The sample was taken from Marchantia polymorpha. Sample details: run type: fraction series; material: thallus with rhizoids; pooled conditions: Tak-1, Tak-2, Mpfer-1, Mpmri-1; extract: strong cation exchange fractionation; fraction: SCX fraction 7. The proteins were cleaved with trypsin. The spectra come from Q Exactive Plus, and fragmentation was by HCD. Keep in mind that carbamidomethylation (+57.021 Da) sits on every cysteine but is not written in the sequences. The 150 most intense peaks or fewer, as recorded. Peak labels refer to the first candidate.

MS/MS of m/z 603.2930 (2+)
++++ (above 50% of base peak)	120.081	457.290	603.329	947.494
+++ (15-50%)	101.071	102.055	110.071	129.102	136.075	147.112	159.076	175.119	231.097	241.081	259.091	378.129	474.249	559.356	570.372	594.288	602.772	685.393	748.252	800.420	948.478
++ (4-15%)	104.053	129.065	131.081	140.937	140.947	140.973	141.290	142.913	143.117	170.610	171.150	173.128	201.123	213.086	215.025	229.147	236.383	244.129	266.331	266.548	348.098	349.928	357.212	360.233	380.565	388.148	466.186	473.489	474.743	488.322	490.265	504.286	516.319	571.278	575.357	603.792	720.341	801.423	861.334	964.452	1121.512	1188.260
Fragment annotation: y1 175.119; y3 360.233; y4 457.290; y5 570.372; y6 685.393; y7 800.420; y8 947.494; y8++ 474.249; b2 259.091; b2-H2O 241.081; b3-H2O 388.148; a1 102.055; a2 231.097; precursor-H2O++ 594.288; FDD internal 378.129; Imm-F 120.081; y7 M+1 801.423
Shortlist:
#1 EEFDDLPGKR [0.99]
Formula: C52H80N14O19
Error: -0.8 ppm
Source protein: Uncharacterized protein (AXG93_2584s1480, A0A176VGN8)
Position in protein: 1068-1077
Measured neutral mass: 1204.571 Da
Order not shown by the fragments: G8-K9